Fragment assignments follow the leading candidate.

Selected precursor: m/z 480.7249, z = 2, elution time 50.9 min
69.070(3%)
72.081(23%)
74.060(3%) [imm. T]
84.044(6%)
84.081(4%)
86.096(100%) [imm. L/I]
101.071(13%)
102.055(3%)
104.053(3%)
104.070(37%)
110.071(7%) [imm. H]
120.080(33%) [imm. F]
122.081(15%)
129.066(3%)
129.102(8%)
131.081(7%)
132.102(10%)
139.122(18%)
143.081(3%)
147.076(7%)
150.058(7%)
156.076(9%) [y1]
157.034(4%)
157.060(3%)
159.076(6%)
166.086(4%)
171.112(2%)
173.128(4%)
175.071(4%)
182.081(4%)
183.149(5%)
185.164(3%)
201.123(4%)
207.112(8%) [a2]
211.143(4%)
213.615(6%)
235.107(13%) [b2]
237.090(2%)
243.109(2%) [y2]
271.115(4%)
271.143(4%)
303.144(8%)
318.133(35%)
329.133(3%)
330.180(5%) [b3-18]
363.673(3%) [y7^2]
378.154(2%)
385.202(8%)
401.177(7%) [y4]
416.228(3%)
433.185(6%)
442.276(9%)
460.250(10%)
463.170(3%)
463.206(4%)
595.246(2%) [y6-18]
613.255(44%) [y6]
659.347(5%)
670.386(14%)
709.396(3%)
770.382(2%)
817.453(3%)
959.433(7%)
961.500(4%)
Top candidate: FSIPDTGSH (firm)
Mods: none
Intensity explained: 40%
Backbone bonds with an ion: 5 of 8
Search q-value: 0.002
Order taken from the database: F1-S2, P4-D5, T6-G7

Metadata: The study's record names Homo sapiens and Human immunodeficiency virus 1. No protease was added before measurement. Source instrument: Q Exactive HF.